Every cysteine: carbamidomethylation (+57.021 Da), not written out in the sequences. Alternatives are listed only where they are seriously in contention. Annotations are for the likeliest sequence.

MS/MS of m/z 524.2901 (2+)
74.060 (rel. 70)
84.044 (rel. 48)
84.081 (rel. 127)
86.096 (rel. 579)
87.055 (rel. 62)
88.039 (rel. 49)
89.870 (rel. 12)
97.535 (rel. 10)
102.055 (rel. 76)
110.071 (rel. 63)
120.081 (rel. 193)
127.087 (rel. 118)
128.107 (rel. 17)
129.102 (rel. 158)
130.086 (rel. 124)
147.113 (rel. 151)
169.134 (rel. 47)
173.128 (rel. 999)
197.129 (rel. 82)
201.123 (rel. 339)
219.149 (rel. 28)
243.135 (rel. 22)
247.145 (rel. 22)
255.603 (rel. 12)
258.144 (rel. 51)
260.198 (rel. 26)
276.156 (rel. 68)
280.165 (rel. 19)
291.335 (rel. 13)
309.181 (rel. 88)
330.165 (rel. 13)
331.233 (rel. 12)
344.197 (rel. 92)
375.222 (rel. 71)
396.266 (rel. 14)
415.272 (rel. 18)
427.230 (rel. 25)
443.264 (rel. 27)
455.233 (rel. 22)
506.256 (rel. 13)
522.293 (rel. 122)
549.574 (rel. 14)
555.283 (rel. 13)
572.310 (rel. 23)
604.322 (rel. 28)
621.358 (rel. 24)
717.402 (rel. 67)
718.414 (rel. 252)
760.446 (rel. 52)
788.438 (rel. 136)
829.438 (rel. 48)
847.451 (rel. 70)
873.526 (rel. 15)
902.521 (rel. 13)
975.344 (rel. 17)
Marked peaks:
147.113 → y1
276.156 → y2
375.222 → y3
522.293 → y4
621.358 → y5
718.414 → y6
847.451 → y7
201.123 → b2
330.165 → b3
129.102 → y1-H2O
130.086 → y1-NH3
258.144 → y2-H2O
829.438 → y7-H2O
173.128 → a2
169.134 → int PV-CO
197.129 → int PV
219.149 → int VF-CO
243.135 → int LE
247.145 → int VF
344.197 → int PVF
443.264 → int PVFV
572.310 → int PVFVE
84.044 → immonium E-H2O
84.081 → immonium K-NH3
86.096 → immonium L/I
102.055 → immonium E
120.081 → immonium F
Peptide call: SLEPVFVEK
Confidence in the match: secure, 99%
Theoretical neutral mass: 1046.5648 Da
Precursor error: +0.8 ppm
Share of listed intensity explained: 79%
Backbone bonds with an ion: 7 of 8
Residues the ladder does not order: S1-L2

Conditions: Conditions of this sample: organism: Helicobacter pylori. The peptides come from proteins digested with trypsin.